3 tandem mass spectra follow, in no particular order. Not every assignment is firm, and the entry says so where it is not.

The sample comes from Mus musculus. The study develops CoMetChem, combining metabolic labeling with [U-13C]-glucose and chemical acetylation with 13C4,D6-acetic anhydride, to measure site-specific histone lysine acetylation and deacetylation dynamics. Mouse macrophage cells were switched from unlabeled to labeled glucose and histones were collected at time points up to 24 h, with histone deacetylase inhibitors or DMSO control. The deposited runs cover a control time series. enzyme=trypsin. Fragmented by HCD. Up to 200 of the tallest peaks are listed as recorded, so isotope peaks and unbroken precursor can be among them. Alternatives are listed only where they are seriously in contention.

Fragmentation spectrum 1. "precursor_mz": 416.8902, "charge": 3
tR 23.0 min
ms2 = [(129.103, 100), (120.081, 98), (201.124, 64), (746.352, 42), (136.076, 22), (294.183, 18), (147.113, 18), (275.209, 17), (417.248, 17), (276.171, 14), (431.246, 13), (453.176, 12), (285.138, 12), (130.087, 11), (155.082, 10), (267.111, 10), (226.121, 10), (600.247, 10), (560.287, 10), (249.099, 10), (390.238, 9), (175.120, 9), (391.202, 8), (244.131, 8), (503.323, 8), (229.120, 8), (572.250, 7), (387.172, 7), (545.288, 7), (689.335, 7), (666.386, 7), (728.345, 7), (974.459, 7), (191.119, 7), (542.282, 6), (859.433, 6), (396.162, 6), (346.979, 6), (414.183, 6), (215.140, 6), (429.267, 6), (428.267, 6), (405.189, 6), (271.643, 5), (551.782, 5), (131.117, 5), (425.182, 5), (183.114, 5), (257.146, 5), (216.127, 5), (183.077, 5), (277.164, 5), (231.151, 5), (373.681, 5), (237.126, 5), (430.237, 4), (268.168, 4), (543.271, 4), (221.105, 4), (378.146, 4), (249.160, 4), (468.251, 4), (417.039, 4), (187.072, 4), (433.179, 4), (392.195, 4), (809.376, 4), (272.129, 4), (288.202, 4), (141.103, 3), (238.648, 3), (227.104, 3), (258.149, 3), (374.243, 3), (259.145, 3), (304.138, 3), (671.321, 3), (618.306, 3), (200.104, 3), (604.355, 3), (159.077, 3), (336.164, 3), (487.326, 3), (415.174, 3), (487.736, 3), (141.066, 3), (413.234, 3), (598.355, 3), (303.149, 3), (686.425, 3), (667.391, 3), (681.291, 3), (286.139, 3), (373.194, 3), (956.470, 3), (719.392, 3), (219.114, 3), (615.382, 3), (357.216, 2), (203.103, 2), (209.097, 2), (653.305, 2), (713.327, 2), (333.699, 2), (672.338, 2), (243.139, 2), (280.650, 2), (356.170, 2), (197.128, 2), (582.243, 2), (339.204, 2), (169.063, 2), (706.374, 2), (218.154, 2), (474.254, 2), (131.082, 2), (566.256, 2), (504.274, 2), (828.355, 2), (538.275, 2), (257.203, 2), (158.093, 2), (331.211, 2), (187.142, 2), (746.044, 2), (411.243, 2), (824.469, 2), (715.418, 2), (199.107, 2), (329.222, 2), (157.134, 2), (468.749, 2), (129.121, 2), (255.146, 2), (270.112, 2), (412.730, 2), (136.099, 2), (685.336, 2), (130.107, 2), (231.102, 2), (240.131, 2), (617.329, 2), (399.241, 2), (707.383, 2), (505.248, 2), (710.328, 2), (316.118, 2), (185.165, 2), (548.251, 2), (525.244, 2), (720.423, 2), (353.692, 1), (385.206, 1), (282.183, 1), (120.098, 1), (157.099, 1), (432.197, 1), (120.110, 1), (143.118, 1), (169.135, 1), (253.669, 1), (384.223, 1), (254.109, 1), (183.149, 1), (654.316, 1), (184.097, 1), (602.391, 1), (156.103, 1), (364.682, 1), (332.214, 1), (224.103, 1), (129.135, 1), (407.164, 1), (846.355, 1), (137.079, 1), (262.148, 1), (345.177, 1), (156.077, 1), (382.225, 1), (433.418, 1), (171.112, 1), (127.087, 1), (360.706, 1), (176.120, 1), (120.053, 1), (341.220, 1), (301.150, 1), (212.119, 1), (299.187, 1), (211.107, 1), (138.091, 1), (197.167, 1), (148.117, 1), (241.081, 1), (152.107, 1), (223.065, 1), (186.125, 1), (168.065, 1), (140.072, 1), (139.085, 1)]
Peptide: EAIEGT[Dehydrated]YIDKK
How sure: 0.20
Not ruled out: EAIE[Dehydrated]GTYIDKK (0.15)
The site of the modification is ambiguous.
Peak assignments (first sequence): y1-H2O 129.103, b7 746.352, immonium Y 136.076, y1 147.113, y2 275.209, y1-NH3 130.087, y3 390.238, y4 503.323, y5 666.386, b7-H2O 728.345, b9 974.459, b8 859.433, b10++ 551.782, b2-H2O 183.077, b10-NH3++ 543.271, y8++ 468.251, y5 iso1 667.391, y5++ 333.699, y8++ iso1 468.749, immonium Y iso1 137.079, y1 iso1 148.117

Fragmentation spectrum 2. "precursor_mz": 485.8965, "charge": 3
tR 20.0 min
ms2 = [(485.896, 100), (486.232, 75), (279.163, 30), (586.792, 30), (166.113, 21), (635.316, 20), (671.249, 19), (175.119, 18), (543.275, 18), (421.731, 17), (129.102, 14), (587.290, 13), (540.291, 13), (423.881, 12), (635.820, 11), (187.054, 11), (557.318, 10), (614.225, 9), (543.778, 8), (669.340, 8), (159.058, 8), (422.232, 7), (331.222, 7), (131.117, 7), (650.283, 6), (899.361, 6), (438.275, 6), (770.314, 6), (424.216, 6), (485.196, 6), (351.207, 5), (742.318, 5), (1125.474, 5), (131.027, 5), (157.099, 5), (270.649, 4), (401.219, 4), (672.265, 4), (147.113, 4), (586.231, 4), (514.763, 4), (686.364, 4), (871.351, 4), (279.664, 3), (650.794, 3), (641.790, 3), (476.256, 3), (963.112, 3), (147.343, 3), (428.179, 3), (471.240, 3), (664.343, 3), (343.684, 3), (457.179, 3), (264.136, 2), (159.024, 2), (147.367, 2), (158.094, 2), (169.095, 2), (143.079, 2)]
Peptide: no confident match

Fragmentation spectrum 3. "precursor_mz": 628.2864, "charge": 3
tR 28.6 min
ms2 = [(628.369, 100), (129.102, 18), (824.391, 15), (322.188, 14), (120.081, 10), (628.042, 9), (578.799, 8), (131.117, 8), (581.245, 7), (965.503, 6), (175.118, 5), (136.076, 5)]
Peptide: KKASEDESDLEDEEEK isolated at M+2
How sure: 0.45
Not ruled out: none found
Peak assignments: b2++ 129.102